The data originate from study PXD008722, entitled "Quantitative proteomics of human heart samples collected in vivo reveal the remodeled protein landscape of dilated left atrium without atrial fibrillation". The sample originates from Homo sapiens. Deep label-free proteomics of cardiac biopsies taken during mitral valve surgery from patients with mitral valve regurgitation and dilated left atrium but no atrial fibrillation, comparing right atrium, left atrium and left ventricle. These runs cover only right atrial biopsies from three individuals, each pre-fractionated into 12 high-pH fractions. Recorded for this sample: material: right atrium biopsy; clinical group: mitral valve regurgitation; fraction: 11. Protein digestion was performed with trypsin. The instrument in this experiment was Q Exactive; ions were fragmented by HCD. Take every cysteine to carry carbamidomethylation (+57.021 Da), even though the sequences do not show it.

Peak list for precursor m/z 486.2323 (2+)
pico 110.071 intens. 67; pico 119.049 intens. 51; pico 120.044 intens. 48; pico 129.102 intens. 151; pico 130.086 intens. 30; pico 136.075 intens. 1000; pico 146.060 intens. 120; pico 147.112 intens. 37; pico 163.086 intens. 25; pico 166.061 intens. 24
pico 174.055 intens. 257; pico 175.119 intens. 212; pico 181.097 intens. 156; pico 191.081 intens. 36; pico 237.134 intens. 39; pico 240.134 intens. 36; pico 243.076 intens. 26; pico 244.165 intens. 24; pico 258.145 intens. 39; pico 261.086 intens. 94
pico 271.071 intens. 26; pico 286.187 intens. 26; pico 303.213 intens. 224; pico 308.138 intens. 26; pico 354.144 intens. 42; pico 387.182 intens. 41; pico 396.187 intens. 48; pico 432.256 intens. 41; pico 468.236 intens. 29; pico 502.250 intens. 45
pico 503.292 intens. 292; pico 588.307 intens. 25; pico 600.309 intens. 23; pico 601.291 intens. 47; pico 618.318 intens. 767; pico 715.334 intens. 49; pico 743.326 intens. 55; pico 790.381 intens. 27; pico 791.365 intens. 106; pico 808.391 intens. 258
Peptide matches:
1. YW(+3.99)DAEKR (probable)
Mods: oxidation to kynurenine on W2; Monoisotopic mass: 970.4508 Da; Precursor mass error: -0.8 ppm; Share of listed intensity explained: 68%; Protein match: Aspartate aminotransferase, cytoplasmic (GOT1, P17174); Stretches of unproven order: none
Peaks accounted for: imm(Y) = 136.075 | y1 = 175.119 | int EK-18 = 240.134 | int EK = 258.145 | y2-17 = 286.187 | y2 = 303.213 | b2 = 354.144 | y6-17^2 = 396.187 | y3 = 432.256 | y4 = 503.292 | y5-18 = 600.309 | y5-17 = 601.291 | y5 = 618.318 | y6-18 = 790.381 | y6-17 = 791.365 | y6 = 808.391